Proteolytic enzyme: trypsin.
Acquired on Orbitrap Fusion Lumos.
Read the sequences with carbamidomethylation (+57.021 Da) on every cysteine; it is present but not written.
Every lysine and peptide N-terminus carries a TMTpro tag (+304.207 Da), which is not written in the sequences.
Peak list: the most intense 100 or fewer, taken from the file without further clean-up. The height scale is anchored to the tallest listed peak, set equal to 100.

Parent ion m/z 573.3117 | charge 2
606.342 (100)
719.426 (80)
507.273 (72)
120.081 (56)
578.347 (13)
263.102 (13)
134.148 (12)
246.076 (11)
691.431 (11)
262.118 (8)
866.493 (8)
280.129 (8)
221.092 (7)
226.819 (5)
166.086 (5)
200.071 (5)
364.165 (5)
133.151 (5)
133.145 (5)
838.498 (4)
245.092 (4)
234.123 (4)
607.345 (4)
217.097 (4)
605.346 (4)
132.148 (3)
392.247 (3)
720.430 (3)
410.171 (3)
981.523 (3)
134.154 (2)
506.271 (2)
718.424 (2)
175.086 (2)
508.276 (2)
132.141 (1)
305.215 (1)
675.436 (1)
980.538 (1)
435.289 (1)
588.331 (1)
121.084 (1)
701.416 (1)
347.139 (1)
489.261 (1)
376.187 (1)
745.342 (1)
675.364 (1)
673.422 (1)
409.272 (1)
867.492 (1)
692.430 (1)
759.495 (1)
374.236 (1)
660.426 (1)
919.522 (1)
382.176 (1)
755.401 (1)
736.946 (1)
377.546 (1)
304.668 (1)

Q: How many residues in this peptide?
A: 7 residues in total.

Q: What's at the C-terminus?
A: Phenylalanine, symbol F.

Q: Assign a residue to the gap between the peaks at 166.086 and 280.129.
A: The step is 114.043; asparagine (N) has residue mass 114.043 and matches it.

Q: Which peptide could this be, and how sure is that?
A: SDVLFNF [99%]

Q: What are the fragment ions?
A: 120.081 is F immonium, 121.084 is F immonium isotope, 132.141 is reporter ion, 132.148 is reporter ion, 133.145 is reporter ion, 133.151 is reporter ion, 134.148 is reporter ion, 134.154 is reporter ion, 166.086 is y_1, 262.118 is y_2-H2O, 263.102 is y_2-NH3, 280.129 is y_2, 305.215 is cleaved tag, 392.247 is b_1, 410.171 is y_3-NH3, 489.261 is b_2-H2O, 507.273 is b_2, 508.276 is b_2 isotope, 578.347 is a_3, 588.331 is b_3-H2O, 606.342 is b_3, 607.345 is b_3 isotope, 691.431 is a_4, 692.430 is a_4 isotope, 701.416 is b_4-H2O, 719.426 is b_4, 720.430 is b_4 isotope, 838.498 is a_5, 866.493 is b_5, 867.492 is b_5 isotope, 980.538 is b_6

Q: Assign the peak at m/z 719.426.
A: The peak at m/z 719.426 is assigned to b_4, which represents the first 4 residues (SDVL), charge 1+.